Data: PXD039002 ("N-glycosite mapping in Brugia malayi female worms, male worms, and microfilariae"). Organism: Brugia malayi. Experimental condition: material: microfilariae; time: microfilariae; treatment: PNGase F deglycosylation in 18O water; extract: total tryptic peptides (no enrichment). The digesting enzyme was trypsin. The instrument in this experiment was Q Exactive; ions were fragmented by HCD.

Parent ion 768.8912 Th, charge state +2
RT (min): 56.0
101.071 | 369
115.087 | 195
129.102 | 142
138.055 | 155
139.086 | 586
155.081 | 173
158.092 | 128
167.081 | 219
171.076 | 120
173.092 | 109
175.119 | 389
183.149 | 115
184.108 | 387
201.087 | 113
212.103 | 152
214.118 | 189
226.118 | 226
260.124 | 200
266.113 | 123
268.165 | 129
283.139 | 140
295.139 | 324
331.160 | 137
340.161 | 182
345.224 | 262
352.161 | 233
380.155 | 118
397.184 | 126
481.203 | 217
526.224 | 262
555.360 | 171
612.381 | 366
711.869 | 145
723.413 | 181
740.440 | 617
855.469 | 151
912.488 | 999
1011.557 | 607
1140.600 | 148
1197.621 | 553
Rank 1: (cam)-GPQGEVGDQGPLGLR
Confidence in the match: 0.85
Close rivals: anything else [0.15]
Modifications: carbamidomethylation on the N-terminus | Formula: C64H105N21O23 | Calculated monoisotopic mass: 1535.7692 Da | Intensity explained: 69% | Bond coverage: 12 of 14 | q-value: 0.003 | Protein match: Bm10491 (Bm10491, A0A0J9YC92) | Residues: 81-95 | Taxon: Brugia malayi | Neutral mass: 1535.768 Da | Stretches of unproven order: P11-L12, G13-L14
Peak annotations:
| m/z | ion |
|---|---|
| 101.071 | Q immonium |
| 155.081 | GP internal |
| 158.092 | y1-NH3 |
| 175.119 | y1 |
| 184.108 | a2 |
| 212.103 | b2 |
| 226.118 | PQ internal |
| 268.165 | GPL internal |
| 283.139 | PQG internal |
| 340.161 | b3 |
| 345.224 | y3 |
| 380.155 | b4-NH3 |
| 397.184 | b4 |
| 526.224 | b5 |
| 555.360 | y5 |
| 612.381 | y6 |
| 711.869 | y14^2 |
| 723.413 | y7-NH3 |
| 740.440 | y7 |
| 855.469 | y8 |
| 912.488 | y9 |
| 1011.557 | y10 |
| 1140.600 | y11 |
| 1197.621 | y12 |